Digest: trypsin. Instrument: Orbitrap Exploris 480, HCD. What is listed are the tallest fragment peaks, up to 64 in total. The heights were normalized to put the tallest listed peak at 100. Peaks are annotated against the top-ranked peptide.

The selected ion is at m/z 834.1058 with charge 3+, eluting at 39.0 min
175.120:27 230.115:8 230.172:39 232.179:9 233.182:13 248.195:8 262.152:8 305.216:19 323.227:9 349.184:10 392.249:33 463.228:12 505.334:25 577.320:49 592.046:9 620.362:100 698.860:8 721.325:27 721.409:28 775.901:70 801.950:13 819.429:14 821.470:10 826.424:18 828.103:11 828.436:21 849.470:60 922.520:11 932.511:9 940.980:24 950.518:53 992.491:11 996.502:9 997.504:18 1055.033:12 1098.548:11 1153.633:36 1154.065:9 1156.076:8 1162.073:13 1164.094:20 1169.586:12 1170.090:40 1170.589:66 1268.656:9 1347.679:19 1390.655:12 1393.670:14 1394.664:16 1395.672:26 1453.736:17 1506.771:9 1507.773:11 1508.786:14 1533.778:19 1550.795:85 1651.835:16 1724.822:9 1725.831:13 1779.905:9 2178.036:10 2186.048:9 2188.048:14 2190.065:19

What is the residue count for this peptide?
Residues: 19.

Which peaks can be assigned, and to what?
175.12  y1
262.15  y2
349.18  y3
463.23  y4
721.33  y7
1153.63  y8
577.32  y8²⁺
1268.66  y9
698.86  y11²⁺
1453.74  y12
1550.80  y13
775.90  y13²⁺
1651.84  y14
826.42  y14²⁺
1779.91  y15
940.98  y16²⁺
1055.03  y18²⁺
392.25  b1
505.33  b2
620.36  b3
721.41  b4
849.47  b5
950.52  b6
1347.68  b11
1533.78  y13-NH3
932.51  b6-H2O
821.47  a5
922.52  a6
828.10  precursor-H2O³⁺
828.44  precursor-NH3³⁺
230.12  TQ internal
305.22  tag ion

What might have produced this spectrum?
[TMTpro]-SIDTQTPGGADK[TMTpro]GSNNSSR
How sure: confident, 99%
Close rivals: none

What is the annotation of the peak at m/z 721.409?
The ion at m/z 721.409 is b4, corresponding to the first 4 residues (SIDT), charge 1+.

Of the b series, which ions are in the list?
b1, b2, b3, b4, b5, b6 and b11.

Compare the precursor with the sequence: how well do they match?
Calc. m/z 834.1010, error +5.8 ppm.

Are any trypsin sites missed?
1: after K12.